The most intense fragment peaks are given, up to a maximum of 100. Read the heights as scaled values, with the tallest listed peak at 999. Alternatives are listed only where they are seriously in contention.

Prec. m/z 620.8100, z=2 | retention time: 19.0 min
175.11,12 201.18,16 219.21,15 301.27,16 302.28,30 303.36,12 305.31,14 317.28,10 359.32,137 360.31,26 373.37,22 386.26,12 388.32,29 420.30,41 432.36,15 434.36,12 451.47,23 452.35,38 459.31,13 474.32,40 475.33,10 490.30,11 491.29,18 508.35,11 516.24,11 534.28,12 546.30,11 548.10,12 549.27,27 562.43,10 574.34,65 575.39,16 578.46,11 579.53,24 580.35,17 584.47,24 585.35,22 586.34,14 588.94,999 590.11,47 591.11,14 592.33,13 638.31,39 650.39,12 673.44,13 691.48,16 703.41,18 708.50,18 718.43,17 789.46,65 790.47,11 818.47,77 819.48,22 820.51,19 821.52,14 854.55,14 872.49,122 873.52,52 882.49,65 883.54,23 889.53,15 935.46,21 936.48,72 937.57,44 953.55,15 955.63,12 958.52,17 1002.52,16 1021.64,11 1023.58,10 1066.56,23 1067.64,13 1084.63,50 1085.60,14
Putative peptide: (itraq8)-M(ox)ADEDALR
Confidence: highly likely
Other candidates: none in contention
Precursor mass error: -1.4 ppm
Intensity explained: 23%
Order not fixed by the main ion series: A2-D3, A6-L7
Annotation: 302.28 [y5^2+] | 359.32 [y3] | 360.31 [y3 13C] | 452.35 [b1] | 474.32 [y4] | 475.33 [y4 13C] | 638.31 [b3] | 789.46 [y7] | 790.47 [y7 13C] | 882.49 [b5] | 883.54 [b5 13C] | 935.46 [b6-H2O] | 936.48 [b6-NH3] | 937.57 [b6-NH3 13C] | 1066.56 [b7] | 1067.64 [b7 13C]

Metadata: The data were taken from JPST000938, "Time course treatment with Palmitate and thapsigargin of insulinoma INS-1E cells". The sample material stems from Rattus rattus. Recorded for this sample: material: INS-1E insulinoma cells; strain: INS-1E. The digesting enzyme was trypsin. Peptides were fragmented with CID and the spectra were recorded on LTQ Orbitrap Velos. Fragments were measured at unit resolution, so match them within 0.5 m/z.